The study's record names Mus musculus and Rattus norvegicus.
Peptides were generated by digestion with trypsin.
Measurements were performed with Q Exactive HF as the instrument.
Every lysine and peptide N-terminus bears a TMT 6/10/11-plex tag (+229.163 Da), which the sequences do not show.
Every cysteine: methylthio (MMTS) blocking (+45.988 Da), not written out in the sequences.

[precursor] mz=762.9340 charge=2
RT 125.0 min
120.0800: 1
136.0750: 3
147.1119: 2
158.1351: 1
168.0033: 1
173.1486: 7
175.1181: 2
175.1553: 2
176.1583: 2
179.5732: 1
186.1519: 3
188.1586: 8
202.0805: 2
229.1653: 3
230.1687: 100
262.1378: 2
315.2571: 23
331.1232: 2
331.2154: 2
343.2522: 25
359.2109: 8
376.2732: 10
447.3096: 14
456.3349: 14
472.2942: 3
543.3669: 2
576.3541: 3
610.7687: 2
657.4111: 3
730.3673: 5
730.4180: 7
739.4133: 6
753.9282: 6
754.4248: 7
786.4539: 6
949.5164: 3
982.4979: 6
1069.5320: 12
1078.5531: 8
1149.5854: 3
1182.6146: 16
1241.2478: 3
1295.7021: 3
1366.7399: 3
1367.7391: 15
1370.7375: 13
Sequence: ILSNEYEAK - 99%
Modifications: only the fixed ones; Chemical formula: C63[13C]8H115N13[15N]2O21; Monoisotopic mass: 1523.8601 Da; Error: -4.4 ppm; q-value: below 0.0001; Source protein: Coiled-coil domain-containing protein 80 (Ccdc80, Q6QD51); Position in protein: 500-508; Species: Rattus norvegicus; Precursor neutral mass: 1523.853 Da; Residues whose order the peaks leave open: none
Matched peaks: 230.1687 is cleaved tag, 343.2522 is b_1, 315.2571 is a_1, 1182.6146 is y_8, 447.3096 is y_2, 456.3349 is b_2, 1069.5320 is y_7, 376.2732 is y_1, 1078.5531 is b_7, 754.4248 is p-NH3++, 753.9282 is p-H2O++, 786.4539 is b_5, 982.4979 is y_6, 739.4133 is y_4, 657.4111 is b_4, 576.3541 is y_3, 136.0750 is imm Y, 949.5164 is b_6, 1149.5854 is b_8, 543.3669 is b_3, 202.0805 is int SN, 331.1232 is int SNE